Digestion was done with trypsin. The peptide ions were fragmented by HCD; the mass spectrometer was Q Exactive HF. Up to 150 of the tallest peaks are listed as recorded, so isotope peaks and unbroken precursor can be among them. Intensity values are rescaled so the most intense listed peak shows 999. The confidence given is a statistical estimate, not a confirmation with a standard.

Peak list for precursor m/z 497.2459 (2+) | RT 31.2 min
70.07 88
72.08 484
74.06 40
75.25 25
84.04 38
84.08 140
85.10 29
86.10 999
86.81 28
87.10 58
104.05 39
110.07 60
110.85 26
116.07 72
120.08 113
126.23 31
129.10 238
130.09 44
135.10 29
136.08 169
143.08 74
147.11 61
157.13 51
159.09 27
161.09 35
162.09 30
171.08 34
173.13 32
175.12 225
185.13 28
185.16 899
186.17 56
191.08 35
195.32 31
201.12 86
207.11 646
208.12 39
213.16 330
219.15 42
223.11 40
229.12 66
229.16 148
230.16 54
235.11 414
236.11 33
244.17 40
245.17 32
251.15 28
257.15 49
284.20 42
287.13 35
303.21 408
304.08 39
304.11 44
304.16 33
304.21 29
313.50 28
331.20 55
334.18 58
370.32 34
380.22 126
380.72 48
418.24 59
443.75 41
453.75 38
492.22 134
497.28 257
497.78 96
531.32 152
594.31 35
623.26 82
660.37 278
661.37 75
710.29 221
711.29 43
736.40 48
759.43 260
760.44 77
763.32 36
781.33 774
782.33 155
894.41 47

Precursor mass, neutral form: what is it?
In daltons, 992.477, from (m/z − 1.00728) × 2.

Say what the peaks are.
175.12: y1 | 304.16: y2 | 492.22: y4 | 623.26: y5 | 710.29: y6 | 781.33: y7 | 894.41: y8 | 213.16: b2 | 284.20: b3 | 287.13: y2-NH3 | 763.32: y7-H2O | 185.16: a2 | 72.08: immonium V | 84.04: immonium E-H2O | 86.10: immonium L/I | 104.05: immonium M | 87.10: immonium L/I M+1 | 186.17: a2 M+1 | 711.29: y6 M+1 | 782.33: y7 M+1

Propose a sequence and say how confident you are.
#1 VIASMGMER (99%)
Probably mixed in: SFVELDKR [z=2] - 235.11: b2 | 303.21: y2 | 334.18: b3 | 418.24: y3 | 531.32: y4 | 660.37: y5 | 759.43: y6